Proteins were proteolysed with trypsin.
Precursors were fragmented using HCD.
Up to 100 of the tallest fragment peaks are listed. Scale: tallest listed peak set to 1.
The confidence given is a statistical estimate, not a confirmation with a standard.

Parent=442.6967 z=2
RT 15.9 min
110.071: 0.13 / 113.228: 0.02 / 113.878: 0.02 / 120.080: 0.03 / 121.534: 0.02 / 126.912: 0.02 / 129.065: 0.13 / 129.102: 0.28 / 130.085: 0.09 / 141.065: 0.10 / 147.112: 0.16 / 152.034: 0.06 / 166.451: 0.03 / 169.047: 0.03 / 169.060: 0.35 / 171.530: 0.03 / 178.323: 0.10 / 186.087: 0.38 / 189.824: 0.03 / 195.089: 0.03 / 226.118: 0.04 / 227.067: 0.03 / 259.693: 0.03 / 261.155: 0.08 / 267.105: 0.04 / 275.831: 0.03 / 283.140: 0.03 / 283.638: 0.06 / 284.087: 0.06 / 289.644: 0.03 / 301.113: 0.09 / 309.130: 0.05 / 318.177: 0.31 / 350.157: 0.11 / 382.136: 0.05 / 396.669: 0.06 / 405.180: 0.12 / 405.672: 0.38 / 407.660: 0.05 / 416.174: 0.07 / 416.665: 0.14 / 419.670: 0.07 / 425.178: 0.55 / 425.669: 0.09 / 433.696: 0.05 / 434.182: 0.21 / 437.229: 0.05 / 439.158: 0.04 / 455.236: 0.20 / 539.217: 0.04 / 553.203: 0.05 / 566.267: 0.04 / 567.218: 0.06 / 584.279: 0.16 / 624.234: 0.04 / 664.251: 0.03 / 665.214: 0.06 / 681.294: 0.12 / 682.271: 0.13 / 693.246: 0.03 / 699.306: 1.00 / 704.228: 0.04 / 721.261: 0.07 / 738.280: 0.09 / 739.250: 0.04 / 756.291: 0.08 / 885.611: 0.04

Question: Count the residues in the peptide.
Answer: 8 residues long.

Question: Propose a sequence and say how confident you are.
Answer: GQDEHGNK
Certainty: firm, 99%

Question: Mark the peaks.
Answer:
147.112 → y_1
261.155 → y_2
318.177 → y_3
455.236 → y_4
584.279 → y_5
699.306 → y_6
350.157 → y_6^2
186.087 → b_2
301.113 → b_3
567.218 → b_5
624.234 → b_6
738.280 → b_7
129.102 → y_1-H2O
130.085 → y_1-NH3
566.267 → y_5-H2O
283.638 → y_5-H2O^2
681.294 → y_6-H2O
682.271 → y_6-NH3
405.180 → y_7-H2O^2
405.672 → y_7-NH3^2
169.060 → b_2-NH3
284.087 → b_3-NH3
721.261 → b_7-NH3
539.217 → a_5
433.696 → prec-H2O^2
434.182 → prec-NH3^2
195.089 → internal HG
309.130 → internal HGN
382.136 → internal DEH
439.158 → internal DEHG
110.071 → imm. H

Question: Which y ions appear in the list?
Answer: y1, y2, y3, y4, y5 and y6.